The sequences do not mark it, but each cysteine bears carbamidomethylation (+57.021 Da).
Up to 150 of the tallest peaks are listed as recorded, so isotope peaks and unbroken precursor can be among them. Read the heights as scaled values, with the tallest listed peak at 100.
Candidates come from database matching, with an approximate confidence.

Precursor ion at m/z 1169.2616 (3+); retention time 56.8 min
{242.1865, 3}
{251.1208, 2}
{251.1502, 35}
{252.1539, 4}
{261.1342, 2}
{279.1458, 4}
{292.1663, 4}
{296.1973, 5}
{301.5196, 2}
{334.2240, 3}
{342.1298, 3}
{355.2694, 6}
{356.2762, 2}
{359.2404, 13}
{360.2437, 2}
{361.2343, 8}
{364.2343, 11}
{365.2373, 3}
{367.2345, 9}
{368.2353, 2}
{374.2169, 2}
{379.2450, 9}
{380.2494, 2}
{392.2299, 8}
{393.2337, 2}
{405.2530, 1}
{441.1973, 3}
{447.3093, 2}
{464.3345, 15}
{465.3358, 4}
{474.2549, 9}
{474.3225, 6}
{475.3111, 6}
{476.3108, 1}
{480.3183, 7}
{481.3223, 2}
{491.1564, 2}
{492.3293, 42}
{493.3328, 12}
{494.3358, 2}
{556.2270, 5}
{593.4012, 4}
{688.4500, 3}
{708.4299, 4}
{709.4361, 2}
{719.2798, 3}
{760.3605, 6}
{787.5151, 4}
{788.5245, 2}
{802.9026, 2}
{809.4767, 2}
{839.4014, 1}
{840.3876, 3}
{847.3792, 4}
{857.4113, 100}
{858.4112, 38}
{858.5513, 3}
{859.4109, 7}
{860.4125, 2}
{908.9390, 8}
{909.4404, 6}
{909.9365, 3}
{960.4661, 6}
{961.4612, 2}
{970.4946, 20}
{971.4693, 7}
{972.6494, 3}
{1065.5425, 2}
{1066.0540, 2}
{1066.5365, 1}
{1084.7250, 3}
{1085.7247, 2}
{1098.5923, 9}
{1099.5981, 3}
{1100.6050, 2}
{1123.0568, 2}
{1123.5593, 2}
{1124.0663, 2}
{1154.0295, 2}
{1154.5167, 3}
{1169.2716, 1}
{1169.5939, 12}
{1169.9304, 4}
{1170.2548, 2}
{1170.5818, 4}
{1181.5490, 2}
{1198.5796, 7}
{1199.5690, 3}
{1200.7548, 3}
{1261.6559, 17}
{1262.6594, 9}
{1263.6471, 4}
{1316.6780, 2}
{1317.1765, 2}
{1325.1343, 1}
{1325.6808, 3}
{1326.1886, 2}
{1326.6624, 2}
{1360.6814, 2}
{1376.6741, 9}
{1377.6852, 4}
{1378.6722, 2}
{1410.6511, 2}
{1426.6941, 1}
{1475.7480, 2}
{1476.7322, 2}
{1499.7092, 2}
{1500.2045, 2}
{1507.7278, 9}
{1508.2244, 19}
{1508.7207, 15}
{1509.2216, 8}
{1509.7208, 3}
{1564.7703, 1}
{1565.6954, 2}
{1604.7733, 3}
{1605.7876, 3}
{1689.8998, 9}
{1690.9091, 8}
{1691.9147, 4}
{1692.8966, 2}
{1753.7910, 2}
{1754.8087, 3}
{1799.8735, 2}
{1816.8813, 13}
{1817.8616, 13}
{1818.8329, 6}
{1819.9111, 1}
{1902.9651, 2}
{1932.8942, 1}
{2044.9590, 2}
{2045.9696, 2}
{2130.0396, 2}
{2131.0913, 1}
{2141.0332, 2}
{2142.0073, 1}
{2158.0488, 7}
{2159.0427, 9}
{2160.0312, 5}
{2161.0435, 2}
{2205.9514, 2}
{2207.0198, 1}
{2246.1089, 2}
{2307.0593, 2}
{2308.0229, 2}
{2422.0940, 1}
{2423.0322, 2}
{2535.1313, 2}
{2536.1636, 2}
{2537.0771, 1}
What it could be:
- KLHIPVVAILDTNCDPDEVDYKIPGNDDAIR (prob. 99%)
Calculated mass: 3504.7559 Da; Mass error: +2.0 ppm; Cleavages seen: 19 of 30; Protein match: Small ribosomal subunit protein uS2 (rpsB, A0ABY6ICF2); Protein positions: 179-209
Matched peaks:
b2 242.1865
LH internal 251.1502
LH internal+i 252.1539
YK internal 292.1663
PVV internal 296.1973
PDE internal 342.1298
y3 359.2404
y3+i 360.2437
b3-H2O 361.2343
LHI internal 364.2343
LHI internal+i 365.2373
PVVA internal 367.2345
PVVA internal+i 368.2353
b3 379.2450
b3+i 380.2494
YKI internal 405.2530
PDEV internal 441.1973
a4 464.3345
a4+i 465.3358
b4-H2O 474.3225
PVVAI internal 480.3183
PVVAI internal+i 481.3223
DTNC internal 491.1564
b4 492.3293
b4+i 493.3328
b4+2i 494.3358
PDEVD internal 556.2270
PVVAIL internal 593.4012
b6 688.4500
y7 760.3605
b7 787.5151
b7+i 788.5245
y14^2 802.9026
y8-H2O 839.4014
y8-NH3 840.3876
y8 857.4113
y8+i 858.4112
b8 858.5513
y8+2i 859.4109
y8+3i 860.4125
y16^2 908.9390
y16^2+i 909.4404
y16^2+2i 909.9365
y9 970.4946
b19^2 1065.5425
b10 1084.7250
b10+i 1085.7247
y10 1098.5923
y10+i 1099.5981
y10+2i 1100.6050
b20^2 1123.0568
b20^2+i 1123.5593
b20^2+2i 1124.0663
y11 1261.6559
y11+i 1262.6594
b23-NH3^2 1316.6780
b23-NH3^2+i 1317.1765
y12 1376.6741
y12+i 1377.6852
y13 1475.7480
y27^2 1507.7278
b27-NH3^2 1508.2244
b27-NH3^2+i 1508.7207
b27-NH3^2+2i 1509.2216
b27-NH3^2+3i 1509.7208
y14 1604.7733
y14+i 1605.7876
b15 1689.8998
b15+i 1690.9091
b15+2i 1691.9147
y16 1816.8813
y19 2205.9514
y22 2535.1313

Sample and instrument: Sample organism: Streptomyces peucetius subsp. caesius. The industrial Streptomyces peucetius strain G001 was engineered with aclarubicin and rhodomycin pathway genes and a dnrS deletion to produce N,N-dimethylated anthracyclines. Label-free quantitative proteomics of the engineered strain MAG304, grown in E1 medium and harvested after 2, 3 or 4 days, was used to check whether the P450 DoxA is abundant enough. The digest was prepared with trypsin. Precursors were fragmented using HCD; instrument: Q Exactive HF.